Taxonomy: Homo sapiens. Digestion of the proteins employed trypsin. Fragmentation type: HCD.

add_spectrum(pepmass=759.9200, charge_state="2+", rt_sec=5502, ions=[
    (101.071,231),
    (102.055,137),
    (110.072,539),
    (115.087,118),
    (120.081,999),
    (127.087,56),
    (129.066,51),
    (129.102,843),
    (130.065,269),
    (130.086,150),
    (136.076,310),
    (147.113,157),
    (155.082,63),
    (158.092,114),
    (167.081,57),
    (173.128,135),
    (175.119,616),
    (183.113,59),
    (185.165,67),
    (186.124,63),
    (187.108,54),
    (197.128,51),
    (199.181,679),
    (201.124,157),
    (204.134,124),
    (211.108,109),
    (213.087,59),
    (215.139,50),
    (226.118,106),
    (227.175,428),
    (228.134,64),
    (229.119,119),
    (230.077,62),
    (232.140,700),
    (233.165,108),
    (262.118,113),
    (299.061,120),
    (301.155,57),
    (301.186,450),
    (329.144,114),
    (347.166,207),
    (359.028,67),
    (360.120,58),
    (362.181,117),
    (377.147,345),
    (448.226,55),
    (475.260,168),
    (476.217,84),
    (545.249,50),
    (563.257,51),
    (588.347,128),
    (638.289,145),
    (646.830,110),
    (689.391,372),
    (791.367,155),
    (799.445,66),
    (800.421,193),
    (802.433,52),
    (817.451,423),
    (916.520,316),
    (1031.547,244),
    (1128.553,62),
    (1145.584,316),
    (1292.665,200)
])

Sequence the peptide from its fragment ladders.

The precursor is at m/z 759.9200, its charge is 2+, and its neutral mass is 1517.825 Da.

y ions in order from the C-terminus, measured from water plus a proton (19.018):
y1 175.119: +156.101 = R
y2 232.140: +57.021 = G
y3 347.166: +115.026 = D
y4 475.260: +128.094 = K
y5 588.347: +113.087 = L/I
y6 689.391: +101.044 = T
y7 817.451: +128.060 = Q
y8 916.520: +99.069 = V
y9 1031.547: +115.027 = D
y10 1145.584: +114.037 = N
y11 1292.665: +147.081 = F
MH+ exceeds the last y ion by 226.17, corresponding to a gap consistent with L/I + L/I

The steps fix [226.17]FNDVQTLKDGR, where a mass stands for residues that they leave open. Any L could be I.

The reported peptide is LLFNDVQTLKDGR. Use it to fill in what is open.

LL accounts for the 226.17 gap (calc. 226.168).
Calculated mass 1517.820 Da; observed 1517.825 Da.

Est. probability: 0.99
Fragment assignments:
  120.081 imm F
  232.140 y2
  199.181 a2
  175.119 y1
  227.175 b2
  817.451 y7
  689.391 y6
  377.147 internal FND
  1145.584 y10
  916.520 y8
  1031.547 y9
  101.071 imm Q
  347.166 y3
  1292.665 y11
  800.421 y7-17
  475.260 y4
  588.347 y5
  329.144 internal NDV
  158.092 y1-17
  262.118 internal FN
  646.830 y11^2
  476.217 internal FNDV
  799.445 y7-18
  228.134 internal VQ
  1128.553 y10-17
  230.077 internal ND
  197.128 internal TL-18
  215.139 internal TL